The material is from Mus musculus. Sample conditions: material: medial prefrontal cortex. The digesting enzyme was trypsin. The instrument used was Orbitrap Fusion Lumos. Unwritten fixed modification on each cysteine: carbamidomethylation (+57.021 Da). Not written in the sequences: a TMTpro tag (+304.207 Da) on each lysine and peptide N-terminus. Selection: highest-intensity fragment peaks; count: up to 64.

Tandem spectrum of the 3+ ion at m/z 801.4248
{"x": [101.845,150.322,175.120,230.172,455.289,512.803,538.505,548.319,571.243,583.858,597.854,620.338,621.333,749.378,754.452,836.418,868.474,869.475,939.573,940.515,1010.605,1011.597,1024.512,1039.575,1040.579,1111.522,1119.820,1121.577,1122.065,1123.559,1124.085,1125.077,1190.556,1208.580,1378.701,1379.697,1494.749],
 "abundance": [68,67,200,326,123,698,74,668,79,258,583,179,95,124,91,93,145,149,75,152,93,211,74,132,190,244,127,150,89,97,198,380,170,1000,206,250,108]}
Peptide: GKDDAVPSSTSESSALSR
Assignment confidence: very likely
Alternatives: none close
Mods: only the fixed ones
Molecular formula: C87[13C]14H170N24[15N]4O38
Monoisotopic mass: 2401.2582 Da
Matched intensity: 57%
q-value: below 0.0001
Taxon: Mus musculus
Neutral mass: 2401.253 Da
Stretches of unproven order: G1-D3, S8-T10, S13-S17
Peak labels: 175.120 is y1 | 455.289 is b3++ | 512.803 is b4++ | 548.319 is b5++ | 597.854 is b6++ | 620.338 is y6 | 749.378 is y7 | 836.418 is y8 | 1111.522 is y11 | 1190.556 is y12-H2O | 1208.580 is y12 | 1378.701 is y14 | 1379.697 is y14 isotope